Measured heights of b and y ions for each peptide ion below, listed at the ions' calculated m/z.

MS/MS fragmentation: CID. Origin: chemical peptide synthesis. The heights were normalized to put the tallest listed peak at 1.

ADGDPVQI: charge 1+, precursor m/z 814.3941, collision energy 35
260.160(0.030) <y2>
359.229(0.050) <y3>
456.282(0.450) <y4>
555.241(0.540) <b6>
571.309(0.030) <y5>
628.330(0.050) <y6>
683.299(1.000) <b7>

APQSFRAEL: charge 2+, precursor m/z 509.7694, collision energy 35
169.097(0.040) <b2>
297.156(0.020) <b3>
332.182(0.010) <y3>
344.182(0.010) <b6^2+>
379.701(0.010) <b7^2+>
384.188(0.040) <b4>
425.725(0.130) <y7^2+>
444.222(0.560) <b8^2+>
474.251(1.000) <y8^2+>
488.283(0.080) <y4>
531.256(0.010) <b5>
635.351(0.120) <y5>
687.357(0.040) <b6>
722.383(0.360) <y6>
758.394(0.040) <b7>
850.442(0.220) <y7>
887.437(0.070) <b8>

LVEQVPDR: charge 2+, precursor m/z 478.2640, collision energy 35
175.119(0.030) <y1>
213.160(0.270) <b2>
290.146(0.020) <y2>
342.202(0.090) <b3>
372.188(0.210) <y6^2+>
387.199(0.800) <y3>
421.722(0.040) <y7^2+>
470.261(0.140) <b4>
486.267(0.210) <y4>
569.329(0.320) <b5>
614.326(0.260) <y5>
743.368(1.000) <y6>
781.409(0.020) <b7>
842.437(0.040) <y7>

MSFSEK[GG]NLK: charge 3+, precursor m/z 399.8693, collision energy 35
147.113(0.050) <y1>
219.080(0.090) <b2>
260.197(0.030) <y2>
308.692(0.050) <y4^2+>
366.148(0.040) <b3>
373.214(0.040) <y5^2+>
374.240(0.140) <y3>
412.684(0.010) <b6^2+>
416.730(0.080) <y6^2+>
453.180(0.020) <b4>
469.705(0.050) <b7^2+>
490.264(0.530) <y7^2+>
526.247(0.040) <b8^2+>
533.780(1.000) <y8^2+>
582.223(0.020) <b5>
616.378(0.030) <y4>
745.420(0.020) <y5>
832.452(0.080) <y6>

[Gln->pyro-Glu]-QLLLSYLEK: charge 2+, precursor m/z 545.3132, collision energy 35
225.123(0.010) <b2>
276.155(0.020) <y2>
338.207(0.180) <b3>
376.713(0.020) <y6^2+>
389.239(0.050) <y3>
433.255(0.120) <y7^2+>
451.292(0.540) <b4>
489.797(0.050) <y8^2+>
538.324(0.110) <b5>
552.303(0.150) <y4>
639.335(1.000) <y5>
701.387(0.040) <b6>
752.419(0.120) <y6>
814.471(0.070) <b7>
865.503(0.010) <y7>
943.513(0.100) <b8>

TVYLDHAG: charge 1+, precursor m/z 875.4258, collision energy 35
284.135(0.110) <y3>
364.187(0.020) <b3>
399.162(0.120) <y4>
477.271(0.020) <b4>
512.246(0.080) <y5>
592.298(0.060) <b5>
675.310(0.300) <y6>
729.357(0.540) <b6>
800.394(1.000) <b7>

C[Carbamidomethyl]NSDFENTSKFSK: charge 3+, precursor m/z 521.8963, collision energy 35
191.110(0.010) <y3^2+>
234.145(0.030) <y2>
275.081(0.120) <b2>
298.674(0.030) <y5^2+>
349.198(0.050) <y6^2+>
362.113(0.050) <b3>
381.213(0.070) <y3>
406.219(0.180) <y7^2+>
470.740(0.140) <y8^2+>
477.140(0.090) <b4>
509.308(0.180) <y4>
544.275(0.470) <y9^2+>
592.238(0.030) <b10^2+>
596.340(0.140) <y5>
601.788(0.190) <y10^2+>
624.208(0.050) <b5>
645.304(1.000) <y11^2+>
665.772(0.050) <b11^2+>
697.388(0.140) <y6>
702.326(0.170) <y12^2+>
709.288(0.080) <b12^2+>
753.251(0.040) <b6>
811.431(0.060) <y7>
867.294(0.030) <b7>

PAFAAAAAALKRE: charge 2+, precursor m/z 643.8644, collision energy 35
304.162(0.160) <y2>
316.166(0.320) <b3>
379.730(0.010) <y7^2+>
387.203(0.310) <b4>
415.248(0.030) <y8^2+>
432.257(0.240) <y3>
450.767(0.060) <y9^2+>
458.240(0.360) <b5>
486.285(0.120) <y10^2+>
529.277(0.400) <b6>
545.341(0.270) <y4>
559.819(0.780) <y11^2+>
570.338(0.380) <b12^2+>
595.338(0.240) <y12^2+>
600.314(0.410) <b7>
616.378(0.530) <y5>
671.351(0.180) <b8>
687.415(0.760) <y6>
742.388(0.190) <b9>
758.452(0.900) <y7>
829.489(1.000) <y8>
855.472(0.120) <b10>
900.526(0.740) <y9>
971.563(0.390) <y10>
983.567(0.030) <b11>
1118.632(0.180) <y11>
1189.669(0.020) <y12>

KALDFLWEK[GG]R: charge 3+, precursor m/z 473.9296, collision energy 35
175.119(0.080) <y1>
200.139(0.010) <b2>
209.132(0.040) <y2^2+>
273.653(0.040) <y3^2+>
288.163(0.030) <b5^2+>
313.223(0.040) <b3>
344.705(0.090) <b6^2+>
366.693(1.000) <y4^2+>
417.257(0.540) <y2>
423.235(0.090) <y5^2+>
428.250(0.210) <b4>
437.745(0.190) <b7^2+>
496.769(0.200) <y6^2+>
502.266(0.040) <b8^2+>
546.299(0.840) <y3>
554.283(0.050) <y7^2+>
575.319(0.600) <b5>
610.825(0.050) <y8^2+>
623.335(0.080) <b9^2+>
646.343(0.290) <y9^2+>
688.403(0.800) <b6>
732.379(0.880) <y4>
845.463(0.010) <y5>
874.482(0.100) <b7>
1003.525(0.030) <b8>

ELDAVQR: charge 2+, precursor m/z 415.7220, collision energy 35
175.119(0.200) <y1>
243.134(0.050) <b2>
294.659(0.090) <y5^2+>
303.178(1.000) <y2>
358.161(0.010) <b3>
402.246(0.550) <y3>
473.283(0.120) <y4>
528.266(0.020) <b5>
588.310(0.200) <y5>
656.325(0.020) <b6>